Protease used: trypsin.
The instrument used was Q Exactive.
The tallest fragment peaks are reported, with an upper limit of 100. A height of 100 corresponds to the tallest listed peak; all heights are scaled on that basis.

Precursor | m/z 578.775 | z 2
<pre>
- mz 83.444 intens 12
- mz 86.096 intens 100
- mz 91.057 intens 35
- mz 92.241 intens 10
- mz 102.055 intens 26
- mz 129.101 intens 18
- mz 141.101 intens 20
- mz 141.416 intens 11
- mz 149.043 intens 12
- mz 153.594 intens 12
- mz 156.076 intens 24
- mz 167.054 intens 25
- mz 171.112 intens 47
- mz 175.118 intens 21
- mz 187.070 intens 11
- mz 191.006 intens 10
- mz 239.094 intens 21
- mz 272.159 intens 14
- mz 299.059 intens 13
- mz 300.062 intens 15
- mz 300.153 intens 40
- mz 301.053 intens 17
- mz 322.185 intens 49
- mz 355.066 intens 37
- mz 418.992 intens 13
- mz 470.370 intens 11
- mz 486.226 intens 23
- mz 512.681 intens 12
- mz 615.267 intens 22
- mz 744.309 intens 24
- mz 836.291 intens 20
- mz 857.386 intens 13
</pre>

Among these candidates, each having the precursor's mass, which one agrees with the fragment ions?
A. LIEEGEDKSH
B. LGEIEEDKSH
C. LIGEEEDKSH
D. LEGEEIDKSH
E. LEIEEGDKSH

B - LGEIEEDKSH. Matches among the b and y ions: 3 for A, 7 for B, 4 for C, 4 for D and 2 for E.

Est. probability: 99%
Peak assignments:
- 156.076: y1 +H
- 486.226: y4 +DKS
- 615.267: y5 +E
- 744.309: y6 +E
- 857.386: y7 +I
- 171.112: b2 +LG
- 300.153: b3 +E
- 272.159: a3
- 187.070: GE internal
- 86.096: imm L/I
- 102.055: imm E